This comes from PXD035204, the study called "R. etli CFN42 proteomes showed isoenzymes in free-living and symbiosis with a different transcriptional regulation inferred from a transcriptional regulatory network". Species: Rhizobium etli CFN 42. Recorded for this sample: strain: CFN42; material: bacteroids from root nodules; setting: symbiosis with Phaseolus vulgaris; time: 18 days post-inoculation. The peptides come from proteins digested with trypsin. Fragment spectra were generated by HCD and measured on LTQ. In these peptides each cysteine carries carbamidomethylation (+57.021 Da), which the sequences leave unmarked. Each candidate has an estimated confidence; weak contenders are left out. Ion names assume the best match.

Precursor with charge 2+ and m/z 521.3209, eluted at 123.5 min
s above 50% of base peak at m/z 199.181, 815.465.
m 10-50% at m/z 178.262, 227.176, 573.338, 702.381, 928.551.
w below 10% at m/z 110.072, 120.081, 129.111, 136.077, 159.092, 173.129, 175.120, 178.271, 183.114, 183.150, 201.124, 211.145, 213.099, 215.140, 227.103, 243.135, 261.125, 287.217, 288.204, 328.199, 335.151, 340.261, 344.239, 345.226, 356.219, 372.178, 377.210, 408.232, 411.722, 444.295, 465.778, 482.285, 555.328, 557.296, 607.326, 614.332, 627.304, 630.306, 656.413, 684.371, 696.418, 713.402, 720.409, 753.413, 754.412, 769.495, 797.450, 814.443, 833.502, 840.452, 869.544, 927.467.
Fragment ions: 175.120 = y1, 288.204 = y2, 345.226 = y3, 444.295 = y4, 573.338 = y5, 702.381 = y6, 815.465 = y7, 408.232 = y7++, 928.551 = y8, 227.176 = b2, 340.261 = b3, 328.199 = y3-NH3, 555.328 = y5-H2O, 684.371 = y6-H2O, 797.450 = y7-H2O, 199.181 = a2, 215.140 = internal LE-CO, 243.135 = internal LE, 356.219 = internal LLE, 372.178 = internal LEE
Top candidate: ILLEEVGLR
Match confidence: 99%
Lower-ranked matches: n/a
Monoisotopic mass: 1040.6230 Da
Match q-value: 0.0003
Measured neutral mass: 1040.627 Da
Residues whose order the peaks leave open: none